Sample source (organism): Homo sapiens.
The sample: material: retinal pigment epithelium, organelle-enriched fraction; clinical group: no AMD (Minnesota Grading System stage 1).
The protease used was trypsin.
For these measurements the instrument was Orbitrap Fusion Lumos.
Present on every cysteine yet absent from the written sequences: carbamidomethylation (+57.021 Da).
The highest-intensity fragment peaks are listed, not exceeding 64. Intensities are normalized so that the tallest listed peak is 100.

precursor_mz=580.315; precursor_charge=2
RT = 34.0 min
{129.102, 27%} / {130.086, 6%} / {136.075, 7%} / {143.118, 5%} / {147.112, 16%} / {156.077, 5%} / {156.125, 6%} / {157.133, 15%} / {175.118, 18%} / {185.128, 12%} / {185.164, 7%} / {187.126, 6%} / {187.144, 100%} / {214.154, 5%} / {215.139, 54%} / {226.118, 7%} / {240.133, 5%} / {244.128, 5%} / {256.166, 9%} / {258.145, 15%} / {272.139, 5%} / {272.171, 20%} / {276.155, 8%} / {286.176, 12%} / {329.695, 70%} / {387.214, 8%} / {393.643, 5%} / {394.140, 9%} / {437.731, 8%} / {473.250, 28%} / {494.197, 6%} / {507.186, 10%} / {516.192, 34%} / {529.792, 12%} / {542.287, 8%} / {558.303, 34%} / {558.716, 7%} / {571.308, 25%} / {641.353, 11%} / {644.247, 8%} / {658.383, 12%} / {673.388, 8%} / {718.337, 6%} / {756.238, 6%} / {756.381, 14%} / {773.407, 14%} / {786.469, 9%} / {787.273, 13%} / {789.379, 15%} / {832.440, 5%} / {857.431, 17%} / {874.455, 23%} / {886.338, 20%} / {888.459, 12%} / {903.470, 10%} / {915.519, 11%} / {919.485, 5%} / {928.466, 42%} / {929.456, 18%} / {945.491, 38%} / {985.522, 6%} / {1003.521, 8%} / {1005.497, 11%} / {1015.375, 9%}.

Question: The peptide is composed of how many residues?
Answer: Peptide length = 10 residues.

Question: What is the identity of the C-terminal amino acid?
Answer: R, arginine.

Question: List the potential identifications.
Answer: TLATDVMRPR
Confidence in the match: 99%

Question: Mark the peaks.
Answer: internal LA-CO at 157.13 | y1 at 175.12 | internal LA at 185.13 | a2 at 187.14 | b2 at 215.14 | y2 at 272.17 | b3 at 286.18 | y5^2 at 329.70 | internal VMR at 387.21 | y7^2 at 437.73 | y8^2 at 473.25 | y9^2 at 529.79 | y4-NH3 at 542.29 | prec-H2O^2 at 571.31 | y5-NH3 at 641.35 | y5 at 658.38 | y6-NH3 at 756.38 | y6 at 773.41 | y7-NH3 at 857.43 | y7 at 874.46 | b8 at 888.46 | y8-NH3 at 928.47 | y8 at 945.49